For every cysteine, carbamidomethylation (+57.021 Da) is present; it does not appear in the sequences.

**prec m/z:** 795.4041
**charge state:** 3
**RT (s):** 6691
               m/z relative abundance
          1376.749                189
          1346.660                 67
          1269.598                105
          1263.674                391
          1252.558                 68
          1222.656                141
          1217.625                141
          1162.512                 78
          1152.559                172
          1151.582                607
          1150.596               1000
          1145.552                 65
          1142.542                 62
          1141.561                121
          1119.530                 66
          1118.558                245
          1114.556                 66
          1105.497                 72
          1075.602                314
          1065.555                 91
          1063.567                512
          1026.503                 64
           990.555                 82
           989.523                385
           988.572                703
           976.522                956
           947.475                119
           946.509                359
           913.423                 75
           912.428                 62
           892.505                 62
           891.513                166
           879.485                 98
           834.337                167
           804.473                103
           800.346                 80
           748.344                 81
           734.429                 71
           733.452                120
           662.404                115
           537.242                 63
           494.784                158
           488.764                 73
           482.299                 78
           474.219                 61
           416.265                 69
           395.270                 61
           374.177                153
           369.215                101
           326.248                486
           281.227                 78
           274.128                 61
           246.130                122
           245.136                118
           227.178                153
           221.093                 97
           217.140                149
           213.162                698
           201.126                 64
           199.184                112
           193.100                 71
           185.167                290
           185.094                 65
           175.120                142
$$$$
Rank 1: CLDTSQELSGAFSPSAAFVLQR
Match probability: 0.90
Could also be: none
Mods: only the fixed ones
Calculated monoisotopic mass: 2383.1478 Da
Precursor error: +17.9 ppm
Intensity explained: 18%
Bonds covered: 9 of 21
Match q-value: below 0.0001
From protein: Fibronectin type III domain-containing protein 3B (FNDC3B, Q53EP0)
Precursor neutral mass: 2383.190 Da
Fragment annotation: [(988.572, "y9"), (1075.602, "y10"), (834.337, "b7"), (891.513, "y8"), (494.784, "y9(2+)"), (175.120, "y1"), (246.130, "a2"), (662.404, "y5"), (804.473, "y7"), (1162.512, "b11"), (416.265, "y3")]

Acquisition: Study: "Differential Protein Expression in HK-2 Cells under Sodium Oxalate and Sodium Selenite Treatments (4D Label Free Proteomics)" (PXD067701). The sample material stems from Homo sapiens. Experimental condition: strain: HK-2; material: cells. Digestion enzyme: trypsin. Measured on Q Exactive (HCD).